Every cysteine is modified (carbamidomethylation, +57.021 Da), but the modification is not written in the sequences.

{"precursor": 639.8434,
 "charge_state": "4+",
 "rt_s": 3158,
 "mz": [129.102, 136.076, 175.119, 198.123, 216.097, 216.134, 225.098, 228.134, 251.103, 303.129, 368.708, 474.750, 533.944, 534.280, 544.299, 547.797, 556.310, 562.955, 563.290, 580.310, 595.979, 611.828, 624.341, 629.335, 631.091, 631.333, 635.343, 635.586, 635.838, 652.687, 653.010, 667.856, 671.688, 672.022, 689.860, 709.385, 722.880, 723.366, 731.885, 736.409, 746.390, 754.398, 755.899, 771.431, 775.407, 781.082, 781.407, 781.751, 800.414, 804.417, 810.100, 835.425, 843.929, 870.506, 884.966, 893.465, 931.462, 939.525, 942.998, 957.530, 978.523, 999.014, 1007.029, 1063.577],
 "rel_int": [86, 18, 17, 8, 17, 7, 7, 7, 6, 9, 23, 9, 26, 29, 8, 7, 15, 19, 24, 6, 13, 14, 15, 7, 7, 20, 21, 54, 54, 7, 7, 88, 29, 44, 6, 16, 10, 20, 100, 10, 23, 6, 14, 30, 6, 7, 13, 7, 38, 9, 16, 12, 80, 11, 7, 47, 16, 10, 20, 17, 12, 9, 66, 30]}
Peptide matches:
#1 KSSQIGAVVSHQSSVIPDREYLR	near certain, 99%
Elemental formula: C110H182N34O36 | Monoisotopic mass: 2555.3456 Da | Matched intensity: 84% | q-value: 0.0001 | Measured neutral mass: 2555.344 Da | Residues the ladder does not order: S3-Q4, S14-I16, P17-D18, E20-L22
Fragment matches: 136.08 = imm Y, 175.12 = y1, 198.12 = b2-H2O, 216.10 = SQ internal, 216.13 = b2, 225.10 = SH internal, 228.13 = GAV internal, 303.13 = SSQ internal, 368.71 = y5++, 474.75 = y7++, 533.94 = y13+++, 534.28 = y13+++ isotope, 544.30 = b5, 547.80 = b11++, 562.96 = y14+++, 563.29 = y4-NH3, 580.31 = y4, 595.98 = y15+++, 611.83 = b12++, 624.34 = y10++, 635.34 = precursor-H2O++++, 635.59 = precursor-NH3++++, 635.84 = precursor-NH3++++ isotope, 652.69 = y17+++, 667.86 = y11++, 671.69 = y18+++, 672.02 = y18+++ isotope, 689.86 = b14-H2O++, 709.39 = y19+++, 722.88 = y12-H2O++, 723.37 = y12-NH3++, 731.89 = y12++, 736.41 = y5, 754.40 = b8-NH3, 771.43 = b8, 781.08 = y21+++, 800.41 = y13++, 810.10 = y22+++, 835.43 = y14-NH3++, 843.93 = y14++, 870.51 = b9, 884.97 = y15-NH3++, 893.47 = y15++, 931.46 = y7-NH3, 939.53 = b10-H2O, 943.00 = y16++, 957.53 = b10, 978.52 = y17++, 1007.03 = y18++, 1063.58 = y19++

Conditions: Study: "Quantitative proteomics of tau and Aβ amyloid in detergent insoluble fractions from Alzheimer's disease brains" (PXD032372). Sample: Homo sapiens. Conditions of this sample: material: frontal cortex; clinical group: Alzheimer's disease. Peptides were produced with Lys-N as the protease. Tandem mass spectra were obtained on Orbitrap Eclipse by means of HCD fragmentation.